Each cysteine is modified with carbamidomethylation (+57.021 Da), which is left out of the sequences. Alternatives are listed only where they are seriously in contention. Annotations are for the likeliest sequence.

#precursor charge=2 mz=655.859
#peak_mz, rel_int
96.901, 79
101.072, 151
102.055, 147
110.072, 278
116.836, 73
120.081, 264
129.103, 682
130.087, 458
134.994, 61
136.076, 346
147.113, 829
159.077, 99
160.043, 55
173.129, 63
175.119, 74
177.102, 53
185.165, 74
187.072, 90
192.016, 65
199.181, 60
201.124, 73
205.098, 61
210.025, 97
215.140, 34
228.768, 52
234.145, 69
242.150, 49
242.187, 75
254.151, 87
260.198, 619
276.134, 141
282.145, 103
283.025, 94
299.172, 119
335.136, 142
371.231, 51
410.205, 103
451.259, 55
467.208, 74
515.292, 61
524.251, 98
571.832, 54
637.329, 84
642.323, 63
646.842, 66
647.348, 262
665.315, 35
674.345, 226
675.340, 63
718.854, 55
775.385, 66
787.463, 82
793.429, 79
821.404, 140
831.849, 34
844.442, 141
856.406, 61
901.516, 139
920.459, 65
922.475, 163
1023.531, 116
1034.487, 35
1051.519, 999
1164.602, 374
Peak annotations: 1051.52 (b9+), 147.11 (y1+), 129.10 (y1-H2O+), 260.20 (y2+), 130.09 (y1-NH3+), 1164.60 (b10+), 647.35 (precursor-NH3++), 922.48 (b8+), 101.07 (imm. Q), 102.06 (imm. E), 901.52 (y7+), 299.17 (int(GLQ)), 1023.53 (a9+), 282.15 (b3+), 410.21 (b4+), 524.25 (b5+), 254.15 (a3+), 637.33 (b6+), 787.46 (y6+), 793.43 (b7+), 242.19 (y2-H2O+), 515.29 (y8++), 451.26 (y7++), 571.83 (y9++), 371.23 (y3-H2O+), 242.15 (int(LQ)), 1034.49 (b9-NH3+)
Possible sequences:
1. (pyro)-QGLQNLREEIK 99%
Modified residues: cyclisation to pyroglutamate on the N-terminus
Backbone bonds with an ion: 9 of 10
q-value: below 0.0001
Protein match: Syntaxin-4 (Stx4, P70452)
Residues: 81-91
Protein's organism: Mus musculus
Measured neutral mass: 1309.703 Da

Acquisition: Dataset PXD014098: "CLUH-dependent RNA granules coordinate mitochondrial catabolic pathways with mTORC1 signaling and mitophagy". The sample analysed here came from Mus musculus. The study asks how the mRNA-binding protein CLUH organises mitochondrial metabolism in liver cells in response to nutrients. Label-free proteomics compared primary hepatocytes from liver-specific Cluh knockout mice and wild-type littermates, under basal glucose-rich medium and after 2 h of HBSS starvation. Conditions of this sample: material: primary hepatocytes; genotype: liver-specific Cluh knockout. Protease used: trypsin. Fragment spectra were generated by HCD and measured on Q Exactive.